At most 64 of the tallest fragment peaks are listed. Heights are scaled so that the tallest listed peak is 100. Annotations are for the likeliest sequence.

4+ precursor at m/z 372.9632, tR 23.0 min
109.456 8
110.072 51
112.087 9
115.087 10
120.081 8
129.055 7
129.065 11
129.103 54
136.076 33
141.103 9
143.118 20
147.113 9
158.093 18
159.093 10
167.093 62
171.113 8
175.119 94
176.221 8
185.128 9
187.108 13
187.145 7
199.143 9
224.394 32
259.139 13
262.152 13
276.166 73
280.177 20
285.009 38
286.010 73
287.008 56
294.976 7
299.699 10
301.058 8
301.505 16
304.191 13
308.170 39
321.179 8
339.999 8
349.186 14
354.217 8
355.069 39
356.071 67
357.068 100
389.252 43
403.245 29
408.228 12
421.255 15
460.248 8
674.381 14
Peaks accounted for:
175.119  y1 +R
276.166  y2 +T
389.252  y3 +L
674.381  y6 +PST
308.170  b2 +(+57.02)-HL
421.255  b3 +L
408.228  b6^2+ +EHK
158.093  y1-NH3
259.139  y2-NH3
403.245  b3-H2O
167.093  a1
280.177  a2
110.072  Imm-H
112.087  Imm-R-NH3
ID: (+57.02)-HLLEHKPSTLTR - 45%; else H(+57.02)LLEHKPSTLTR - 25%; else other - 30%
The doubt is over which residue is modified.

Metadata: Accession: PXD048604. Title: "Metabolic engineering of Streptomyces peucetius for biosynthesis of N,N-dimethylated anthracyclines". Sampled organism(s): Streptomyces peucetius subsp. caesius. Proteolysis was carried out with trypsin. Instrument: Q Exactive HF, HCD.